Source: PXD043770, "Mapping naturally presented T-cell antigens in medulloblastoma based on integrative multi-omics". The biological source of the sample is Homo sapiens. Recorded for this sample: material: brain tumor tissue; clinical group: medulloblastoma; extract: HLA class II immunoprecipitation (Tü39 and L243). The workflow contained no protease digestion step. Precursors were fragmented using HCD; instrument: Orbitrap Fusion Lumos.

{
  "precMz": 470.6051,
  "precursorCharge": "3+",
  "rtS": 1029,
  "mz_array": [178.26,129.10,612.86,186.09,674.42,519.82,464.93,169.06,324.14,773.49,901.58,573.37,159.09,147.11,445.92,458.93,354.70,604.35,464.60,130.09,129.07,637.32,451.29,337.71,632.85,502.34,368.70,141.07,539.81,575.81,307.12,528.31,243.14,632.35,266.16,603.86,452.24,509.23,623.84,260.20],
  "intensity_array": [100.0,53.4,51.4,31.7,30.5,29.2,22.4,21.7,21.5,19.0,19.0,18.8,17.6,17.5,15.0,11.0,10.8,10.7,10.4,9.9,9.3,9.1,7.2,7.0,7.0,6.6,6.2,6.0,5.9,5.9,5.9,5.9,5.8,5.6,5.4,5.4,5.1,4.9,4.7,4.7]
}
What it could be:
- GQWHKVTANKIK (prob. 0.99)
Chemical formula: C64H104N20O16 | Precursor mass error: -0.3 ppm | Cleavages seen: 9 of 11 | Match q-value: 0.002 | Neutral mass: 1408.793 Da | Order taken from the database: G1-Q2, N9-K10
Fragment ions:
| m/z | ion |
|---|---|
| 129.10 | y1-H2O |
| 612.86 | y10^2 |
| 186.09 | b2 |
| 674.42 | y6 |
| 519.82 | y9^2 |
| 464.93 | precursor-NH3^3 |
| 169.06 | b2-NH3 |
| 324.14 | internal WH |
| 773.49 | y7 |
| 901.58 | y8 |
| 573.37 | y5 |
| 159.09 | immonium W |
| 147.11 | y1 |
| 604.35 | y10-NH3^2 |
| 464.60 | precursor-H2O^3 |
| 130.09 | y1-NH3 |
| 637.32 | b5 |
| 451.29 | y8^2 |
| 337.71 | y6^2 |
| 632.85 | b11^2 isotope |
| 502.34 | y4 |
| 368.70 | b6^2 |
| 575.81 | b10^2 |
| 243.14 | internal NK |
| 632.35 | b11^2 |
| 266.16 | internal HK |
| 603.86 | y10-H2O^2 |
| 452.24 | internal WHK |
| 509.23 | b4 |
| 623.84 | b11-NH3^2 |
| 260.20 | y2 |